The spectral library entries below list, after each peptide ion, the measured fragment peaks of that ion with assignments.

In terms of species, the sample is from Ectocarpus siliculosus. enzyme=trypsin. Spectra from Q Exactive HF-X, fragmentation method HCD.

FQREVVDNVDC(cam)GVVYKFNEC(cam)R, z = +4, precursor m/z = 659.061
<pre>
(186.123, 98)
(199.180, 75)
(218.059, 79) [C(cam)G internal]
(230.077, 190) [DN internal]
(242.077, 156)
(242.150, 438)
(256.166, 79) [GVV internal]
(276.065, 92) [DC(cam) internal]
(292.166, 85) [YK internal]
(316.679, 347)
(317.128, 205) [C(cam)GV internal]
(329.145, 77) [VDN internal]
(330.677, 111) [b5++]
(333.086, 266) [DC(cam)G internal]
(335.149, 221) [y2]
(355.235, 78)
(366.214, 166)
(404.158, 131)
(427.203, 83) [y6++]
(432.155, 217) [VDC(cam)G internal]
(432.232, 72) [b3]
(437.723, 121) [b7++]
(494.744, 108) [b8++]
(508.734, 179) [y7++]
(521.771, 94)
(531.220, 102)
(544.278, 80) [b9++]
(558.268, 236) [y8++]
(561.279, 220) [b4]
(578.233, 240) [y4]
(599.315, 71)
(607.805, 100) [y9++]
(632.354, 205)
(636.313, 362) [y10++]
(661.343, 289)
(707.814, 69) [y11-NH3++]
(716.328, 537) [y11++]
(725.303, 660) [y5]
(731.420, 85) [a6]
(740.376, 86)
(759.417, 350) [b6]
(765.328, 93) [y12-NH3++]
(773.842, 999) [y12++]
(823.378, 175) [y13++]
(828.368, 68)
(853.398, 478) [y6]
(872.387, 74)
(874.442, 520) [b7]
(880.394, 132) [y14++]
(889.410, 94)
(919.431, 68)
(929.398, 77) [y15-NH3++]
(937.911, 160) [y15++]
(962.431, 378)
(970.465, 84) [b8-H2O]
(971.461, 125) [b8-NH3]
(988.482, 780) [b8]
(997.465, 68)
(1016.462, 773) [y7]
(1075.519, 333)
(1087.551, 70) [b9]
(1115.530, 514) [y8]
(1202.585, 84) [b10]
(1271.622, 107) [y10]
</pre>
ID confidence: very strong, 99%

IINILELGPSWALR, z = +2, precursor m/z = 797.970
<pre>
(112.051, 302)
(120.081, 645)
(129.103, 242)
(130.066, 122)
(130.087, 115)
(136.062, 357)
(136.076, 490)
(147.113, 217)
(152.057, 408)
(159.092, 168) [immonium W]
(175.119, 328) [y1]
(186.087, 123)
(187.087, 170)
(199.180, 356) [a2]
(200.103, 234)
(200.139, 297)
(212.103, 156)
(216.099, 131)
(226.119, 116)
(227.176, 280) [b2]
(228.134, 317)
(230.128, 204)
(243.135, 130)
(248.162, 215)
(258.124, 665)
(283.145, 261)
(302.256, 125)
(302.295, 145)
(311.139, 126)
(312.049, 136)
(329.163, 211)
(330.061, 146)
(341.218, 999) [b3]
(345.154, 134) [SWA internal]
(376.189, 172)
(395.227, 296)
(426.308, 187) [a4]
(449.192, 129)
(454.303, 224) [b4]
(457.218, 273)
(508.315, 246)
(532.287, 385)
(583.346, 154)
(612.256, 259)
(623.346, 156)
(644.304, 124)
(688.334, 112)
(711.323, 199)
(729.408, 368) [y6]
(755.335, 174)
(770.403, 443)
(786.424, 775) [y7]
(854.927, 165)
(858.386, 139)
(883.500, 352)
(884.490, 170)
(899.505, 307) [y8]
(954.524, 331)
(959.456, 144)
(1028.547, 475) [y9]
(1139.599, 218)
(1140.628, 136)
(1141.634, 675) [y10]
(1368.752, 176) [y12]
</pre>
ID confidence: very strong, 99%

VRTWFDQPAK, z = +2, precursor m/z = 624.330
<pre>
(101.072, 168) [immonium Q]
(102.056, 138)
(110.072, 372)
(120.081, 248) [immonium F]
(129.066, 62)
(129.103, 999) [y1-H2O]
(130.066, 71)
(130.087, 299) [y1-NH3]
(131.082, 133)
(133.044, 83)
(136.076, 193)
(141.102, 67) [PA-CO internal]
(143.119, 81)
(147.113, 607) [y1]
(159.077, 109)
(166.061, 81)
(169.097, 134) [PA internal]
(173.092, 63)
(173.129, 110)
(175.119, 276)
(183.113, 72)
(183.150, 141)
(187.145, 154)
(200.140, 84) [y2-H2O]
(201.124, 274) [y2-NH3]
(202.083, 93)
(210.026, 172)
(211.144, 69)
(215.140, 108)
(216.114, 74)
(218.150, 196) [y2]
(220.109, 63)
(225.099, 84)
(226.119, 64) [QP internal]
(230.078, 92)
(239.151, 107) [b2-NH3]
(240.135, 101)
(244.167, 75)
(256.177, 62) [b2]
(279.118, 70)
(286.177, 78)
(302.264, 91)
(314.172, 222)
(315.204, 480) [y3]
(346.208, 76)
(394.717, 61)
(403.205, 112) [b6++]
(425.249, 145) [y4-H2O]
(426.236, 238) [y4-NH3]
(431.755, 127)
(443.263, 128) [y4]
(467.233, 75) [b7++]
(572.335, 63)
(607.310, 83)
(615.318, 86)
(615.819, 98) [prec-NH3++]
(665.350, 95)
(782.479, 120)
(798.508, 83)
(805.402, 657) [b6]
(846.461, 84)
(862.506, 190)
(933.457, 642) [b7]
(1101.554, 100) [b9]
</pre>
ID confidence: very strong, 99%

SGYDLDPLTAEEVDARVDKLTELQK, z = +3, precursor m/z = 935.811
<pre>
(201.124, 34)
(212.103, 41)
(258.145, 34) [y2-NH3]
(275.172, 35) [y2]
(279.098, 119) [YD internal]
(308.125, 112) [b3]
(336.119, 59) [GYD internal]
(344.145, 34) [DLD internal]
(388.256, 54) [y3]
(405.140, 66) [b4-H2O]
(423.151, 337) [b4]
(470.188, 126)
(490.231, 41)
(491.214, 47)
(494.310, 98)
(507.210, 50) [YDLD internal]
(508.242, 112) [a5]
(518.224, 43) [b5-H2O]
(536.235, 95) [b5]
(538.175, 41)
(578.271, 52)
(583.273, 132)
(612.255, 35)
(618.351, 38) [y5]
(623.271, 32) [a6]
(626.272, 36)
(633.251, 55) [b6-H2O]
(650.886, 45) [y11++]
(651.260, 148) [b6]
(719.397, 49)
(791.358, 40)
(822.937, 35)
(827.399, 32)
(855.409, 48)
(859.536, 67) [y7]
(861.387, 42)
(886.977, 44) [y15++]
(892.978, 44)
(922.496, 81) [y16++]
(932.441, 60)
(941.503, 41)
(957.512, 37)
(958.000, 33)
(973.017, 142) [y17++]
(983.505, 46)
(984.004, 62)
(992.014, 38)
(1005.033, 45)
(1008.000, 33)
(1008.506, 63)
(1014.038, 38)
(1029.563, 38) [y18++]
(1030.061, 58) [y18++ M+1]
(1069.079, 72) [y19-H2O++]
(1069.580, 112) [y19-NH3++]
(1078.087, 999) [y19++]
(1127.094, 48) [y20-NH3++]
(1135.605, 368) [y20++]
(1139.562, 38)
(1192.151, 114) [y21++]
(1208.666, 70)
(1249.656, 125) [y22++]
(1296.645, 47)
(1300.764, 64) [y11]
</pre>
ID confidence: very strong, 99%

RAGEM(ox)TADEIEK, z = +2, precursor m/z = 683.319
<pre>
(102.056, 125) [immonium E]
(129.103, 167) [y1-H2O]
(130.087, 155) [y1-NH3]
(131.082, 282)
(147.113, 289) [y1]
(157.109, 35)
(159.077, 186)
(175.119, 335)
(203.068, 25)
(210.026, 111)
(216.451, 36)
(216.475, 30)
(239.096, 52)
(240.135, 64)
(245.077, 37)
(258.145, 235) [y2-H2O]
(276.156, 234) [y2]
(288.121, 30) [TAD internal]
(302.269, 30)
(306.160, 86)
(355.069, 105)
(359.028, 153)
(389.241, 86) [y3]
(414.208, 29) [b4]
(424.684, 51) [b8++]
(429.091, 124)
(518.281, 102) [y4]
(577.274, 30)
(577.609, 51)
(577.940, 31)
(606.231, 33)
(626.306, 83)
(642.308, 37)
(642.810, 72)
(651.321, 999) [prec-CH4SO++]
(662.316, 139)
(665.343, 47)
(666.327, 111)
(674.316, 57) [prec-H2O++]
(674.811, 134) [prec-NH3++]
(675.313, 152) [prec-NH3++ M+1]
(733.335, 45) [b7]
(784.358, 113) [b8-CH4SO]
(792.322, 41)
(824.324, 30)
(848.357, 159) [b8]
(849.836, 53)
(865.406, 28)
(865.910, 52)
(881.834, 71)
(905.352, 28)
(905.838, 32)
(913.402, 117) [b9-CH4SO]
(914.366, 125)
(914.853, 97)
(937.345, 29)
(946.350, 82)
(977.398, 253) [b9]
(998.495, 29)
(1026.486, 58) [b10-CH4SO]
(1090.483, 127) [b10]
(1155.522, 84) [b11-CH4SO]
(1219.523, 85) [b11]
(1220.545, 48)
</pre>
ID confidence: very strong, 99%